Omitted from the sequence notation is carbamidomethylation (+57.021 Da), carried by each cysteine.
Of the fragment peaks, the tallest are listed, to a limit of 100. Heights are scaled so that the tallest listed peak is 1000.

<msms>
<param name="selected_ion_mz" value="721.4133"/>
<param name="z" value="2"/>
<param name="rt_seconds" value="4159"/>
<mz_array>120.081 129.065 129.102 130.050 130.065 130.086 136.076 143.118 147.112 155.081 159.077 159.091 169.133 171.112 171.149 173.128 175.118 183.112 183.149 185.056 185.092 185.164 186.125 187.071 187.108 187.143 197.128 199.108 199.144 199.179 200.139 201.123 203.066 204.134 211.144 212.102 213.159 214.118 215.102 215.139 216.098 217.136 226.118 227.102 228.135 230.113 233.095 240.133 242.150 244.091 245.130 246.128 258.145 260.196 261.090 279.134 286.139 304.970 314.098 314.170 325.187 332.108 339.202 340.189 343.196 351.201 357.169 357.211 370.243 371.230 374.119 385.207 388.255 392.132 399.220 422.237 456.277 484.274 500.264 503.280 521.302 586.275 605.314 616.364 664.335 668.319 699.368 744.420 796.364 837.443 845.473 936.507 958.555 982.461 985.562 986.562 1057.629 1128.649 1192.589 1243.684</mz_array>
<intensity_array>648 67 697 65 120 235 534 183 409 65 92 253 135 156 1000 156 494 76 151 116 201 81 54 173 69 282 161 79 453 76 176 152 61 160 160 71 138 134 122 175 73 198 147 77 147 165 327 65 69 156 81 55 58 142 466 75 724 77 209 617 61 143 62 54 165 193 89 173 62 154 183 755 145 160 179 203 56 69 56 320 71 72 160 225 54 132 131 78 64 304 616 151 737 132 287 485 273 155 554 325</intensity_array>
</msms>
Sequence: VVN(deam)AVLTQIDQIK
Conf.: very strong, 99%
Other contenders: -
Modifications: deamidation on N3
Elemental formula: C64H112N16O21
Monoisotopic mass: 1440.8188 Da
Mass error: -4.7 ppm
Bond coverage: 11 of 12
Fragment assignments: 147.112 y1 | 260.196 y2 | 388.255 y3 | 503.280 y4 | 616.364 y5 | 744.420 y6 | 845.473 y7 | 958.555 y8 | 1057.629 y9 | 1128.649 y10 | 1243.684 y11 | 199.144 b2 | 314.170 b3 | 385.207 b4 | 484.274 b5 | 129.102 y1-H2O | 130.086 y1-NH3 | 370.243 y3-H2O | 371.230 y3-NH3 | 171.149 a2 | 357.211 a4 | 456.277 a5 | 286.139 internal VN(deam)A | 325.187 internal LTQ-H2O | 343.196 internal LTQ | 399.220 internal N(deam)AVL

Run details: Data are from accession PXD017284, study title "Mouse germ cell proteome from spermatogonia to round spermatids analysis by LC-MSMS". The sample was obtained from Mus musculus. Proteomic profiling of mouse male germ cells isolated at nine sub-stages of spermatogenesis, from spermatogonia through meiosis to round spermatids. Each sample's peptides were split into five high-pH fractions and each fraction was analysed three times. The sample: material: male germ cells; fraction: fraction 4. The digesting enzyme was trypsin. Acquired on Q Exactive HF with HCD.